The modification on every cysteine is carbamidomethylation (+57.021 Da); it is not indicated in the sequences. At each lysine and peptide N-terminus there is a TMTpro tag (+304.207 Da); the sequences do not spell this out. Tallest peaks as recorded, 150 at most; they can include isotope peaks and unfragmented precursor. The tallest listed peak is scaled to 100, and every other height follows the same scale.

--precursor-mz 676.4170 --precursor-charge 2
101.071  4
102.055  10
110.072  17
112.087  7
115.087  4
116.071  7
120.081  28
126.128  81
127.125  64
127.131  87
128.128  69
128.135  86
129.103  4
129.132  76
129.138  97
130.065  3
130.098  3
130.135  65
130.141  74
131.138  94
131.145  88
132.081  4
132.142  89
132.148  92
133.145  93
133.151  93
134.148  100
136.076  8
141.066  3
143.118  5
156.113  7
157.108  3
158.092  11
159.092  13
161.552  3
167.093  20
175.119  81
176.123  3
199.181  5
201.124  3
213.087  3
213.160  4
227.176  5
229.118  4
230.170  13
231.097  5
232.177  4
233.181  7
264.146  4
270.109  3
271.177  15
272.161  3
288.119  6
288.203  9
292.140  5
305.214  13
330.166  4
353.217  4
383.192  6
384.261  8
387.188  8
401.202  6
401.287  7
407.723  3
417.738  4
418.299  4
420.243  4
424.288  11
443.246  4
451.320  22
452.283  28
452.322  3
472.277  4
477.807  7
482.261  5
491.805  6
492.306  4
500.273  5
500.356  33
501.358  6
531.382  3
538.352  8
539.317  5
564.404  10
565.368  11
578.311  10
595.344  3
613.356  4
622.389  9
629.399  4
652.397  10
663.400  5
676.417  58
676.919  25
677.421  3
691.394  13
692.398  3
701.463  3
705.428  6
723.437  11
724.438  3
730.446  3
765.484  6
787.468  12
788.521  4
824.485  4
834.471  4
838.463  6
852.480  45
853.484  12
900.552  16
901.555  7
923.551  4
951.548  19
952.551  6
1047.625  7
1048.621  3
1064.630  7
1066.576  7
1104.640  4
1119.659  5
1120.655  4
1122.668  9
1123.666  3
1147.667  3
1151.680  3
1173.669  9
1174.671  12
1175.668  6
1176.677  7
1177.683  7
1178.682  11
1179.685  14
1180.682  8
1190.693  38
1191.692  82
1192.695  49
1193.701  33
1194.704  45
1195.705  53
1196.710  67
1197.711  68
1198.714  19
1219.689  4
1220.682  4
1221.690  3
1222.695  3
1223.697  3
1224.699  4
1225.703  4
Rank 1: FLGTEVLLR, probability 99%
Modifications: only the fixed ones | Elemental formula: C57[13C]7H107N13[15N]2O16 | Monoisotopic mass: 1350.8196 Da | Error: -0.1 ppm | From protein: RNA-binding protein 12B (RBM12B, Q8IXT5) | Stretches of unproven order: none
Peaks accounted for: 134.15 reporter, 129.14 reporter, 131.14 reporter, 133.15 reporter, 133.15 reporter, 132.15 reporter, 132.14 reporter, 131.15 reporter, 127.13 reporter, 128.14 reporter, 175.12 y1, 126.13 reporter, 129.13 reporter, 130.14 reporter, 128.13 reporter, 130.14 reporter, 127.13 reporter, 676.42 parent^2, 852.48 b5, 500.36 y4, 452.28 b1, 120.08 imm F, 676.92 parent^2 13C, 951.55 b6, 900.55 y8, 271.18 y2-NH3, 305.21 cleaved tag, 853.48 b5 13C, 787.47 y7, 723.44 b4, 158.09 y1-NH3, 424.29 a1, 565.37 b2, 102.06 imm E, 288.20 y2, 622.39 b3, 387.19 internal GTEV, 384.26 y3-NH3, 901.56 y8 13C, 1064.63 b7, 112.09 imm R-NH3, 401.29 y3, 501.36 y4 13C, 705.43 b4-H2O, 288.12 internal GTE, 401.20 internal LGTE, 952.55 b6 13C, 834.47 b5-H2O, 824.49 a5, 629.40 y5, 923.55 a6, 330.17 internal TEV, 157.11 y1-H2O, 270.11 internal GTE-H2O, 272.16 internal LGT, 677.42 parent^2 13C2, 724.44 b4 13C, 730.45 y6, 176.12 y1 13C

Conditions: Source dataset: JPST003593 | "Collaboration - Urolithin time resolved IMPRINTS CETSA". This sample is of Homo sapiens origin. The sample: strain: HEK293; material: cells; fraction: 18. The protease here was trypsin. Recorded with HCD fragmentation (instrument: Q Exactive).